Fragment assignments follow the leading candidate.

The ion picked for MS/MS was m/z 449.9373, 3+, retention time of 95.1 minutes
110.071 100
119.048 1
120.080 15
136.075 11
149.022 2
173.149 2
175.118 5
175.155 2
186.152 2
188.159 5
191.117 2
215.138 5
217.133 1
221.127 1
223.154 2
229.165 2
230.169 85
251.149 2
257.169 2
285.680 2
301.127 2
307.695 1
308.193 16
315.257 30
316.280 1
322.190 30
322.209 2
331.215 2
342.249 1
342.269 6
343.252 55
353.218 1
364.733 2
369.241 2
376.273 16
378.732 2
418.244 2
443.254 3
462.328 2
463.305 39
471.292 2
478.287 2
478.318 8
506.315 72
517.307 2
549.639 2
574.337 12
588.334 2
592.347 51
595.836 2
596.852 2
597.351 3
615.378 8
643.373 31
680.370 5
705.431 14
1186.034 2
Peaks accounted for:
376.27 → y1
463.31 → y2
592.35 → y3
705.43 → y4
353.22 → y4(2+)
343.25 → b1
643.37 → b3
223.15 → y2-H2O(2+)
574.34 → y3-H2O
315.26 → a1
615.38 → a3
230.17 → whole tag
Potential peptides:
* [+229.1629]-LWNLESK[+229.1629] (prob. 0.99)
Modifications: a TMT 6/10/11-plex tag on the N-terminus and a TMT 6/10/11-plex tag on K7
Observed mass: 1346.790 Da

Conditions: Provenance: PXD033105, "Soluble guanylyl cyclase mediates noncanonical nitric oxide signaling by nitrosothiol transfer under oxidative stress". Species listed for the study: Mus musculus and Rattus norvegicus. Proteolysis was carried out with trypsin. The peptides were measured on Q Exactive HF.